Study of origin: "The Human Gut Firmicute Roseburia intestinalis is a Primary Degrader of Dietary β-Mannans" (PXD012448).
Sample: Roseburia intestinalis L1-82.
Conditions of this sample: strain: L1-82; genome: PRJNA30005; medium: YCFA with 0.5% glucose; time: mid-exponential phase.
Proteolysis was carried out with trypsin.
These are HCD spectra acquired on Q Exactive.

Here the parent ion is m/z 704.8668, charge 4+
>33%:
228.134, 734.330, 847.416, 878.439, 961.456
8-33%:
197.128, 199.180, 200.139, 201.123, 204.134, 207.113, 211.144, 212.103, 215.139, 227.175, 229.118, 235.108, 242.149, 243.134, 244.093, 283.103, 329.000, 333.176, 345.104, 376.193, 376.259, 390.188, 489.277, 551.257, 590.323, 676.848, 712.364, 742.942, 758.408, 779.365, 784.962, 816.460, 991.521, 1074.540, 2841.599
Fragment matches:
  204.134 y2
  333.176 y3
  734.330 y7
  847.416 y8
  961.456 y9
  1074.540 y10
Interpretation: TSPIMDDGLKSAIQTALINIGNTEEGK
Est. probability: 60%
Lower-ranked matches: none